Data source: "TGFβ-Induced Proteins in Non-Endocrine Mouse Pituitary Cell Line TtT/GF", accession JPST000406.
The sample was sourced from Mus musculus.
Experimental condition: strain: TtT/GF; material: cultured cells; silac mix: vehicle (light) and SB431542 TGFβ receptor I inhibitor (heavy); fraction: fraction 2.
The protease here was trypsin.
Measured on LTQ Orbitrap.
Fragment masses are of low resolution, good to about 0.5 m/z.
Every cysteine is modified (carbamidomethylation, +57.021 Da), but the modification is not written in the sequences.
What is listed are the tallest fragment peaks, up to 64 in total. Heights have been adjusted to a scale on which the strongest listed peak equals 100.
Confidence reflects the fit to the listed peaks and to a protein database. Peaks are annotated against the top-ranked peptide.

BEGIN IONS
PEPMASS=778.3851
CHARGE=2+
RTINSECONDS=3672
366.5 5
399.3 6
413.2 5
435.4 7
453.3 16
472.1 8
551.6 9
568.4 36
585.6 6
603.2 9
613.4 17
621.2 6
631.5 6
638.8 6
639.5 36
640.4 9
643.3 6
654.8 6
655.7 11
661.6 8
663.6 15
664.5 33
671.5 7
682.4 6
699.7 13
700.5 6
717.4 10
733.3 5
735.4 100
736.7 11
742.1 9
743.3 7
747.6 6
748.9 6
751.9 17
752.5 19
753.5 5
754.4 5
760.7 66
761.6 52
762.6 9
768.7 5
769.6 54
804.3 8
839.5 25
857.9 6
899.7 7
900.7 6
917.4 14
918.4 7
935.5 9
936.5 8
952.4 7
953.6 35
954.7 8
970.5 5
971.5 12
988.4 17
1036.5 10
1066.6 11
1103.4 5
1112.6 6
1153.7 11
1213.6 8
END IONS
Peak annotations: {"y_3": 366.5, "y_4": 453.3, "y_5": 568.4, "y_6": 639.5, "y_7": 752.5, "y_8": 839.5, "y_9": 953.6, "y_10": 1066.6, "y_11": 1153.7, "y_13^2+": 664.5, "b_6": 603.2, "b_7": 717.4, "b_8": 804.3, "b_9": 917.4, "b_10": 988.4, "b_11": 1103.4, "y_4-H2O": 435.4, "y_9-H2O": 935.5, "b_5-H2O": 472.1, "b_6-H2O": 585.6, "b_10-H2O": 970.5, "b_10-NH3": 971.5, "precursor-H2O^2+": 769.6, "y_6 isotope": 640.4, "y_7 isotope": 753.5, "b_9 isotope": 918.4, "y_9 isotope": 954.7}
Call: DISSSLNSLADSNAR[Label:13C(6)]
Conf.: confident
Other candidates: n/a
Chemical formula: C55[13C]6H104N20O27
Precursor mass error: -1.6 ppm
Share of listed intensity explained: 46%
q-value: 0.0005
From protein: Metastasis-associated protein MTA2 (Mta2, Q9R190)
Protein positions: 50-64
Neutral mass: 1554.756 Da
Order taken from the database: D1-I2, N13-R15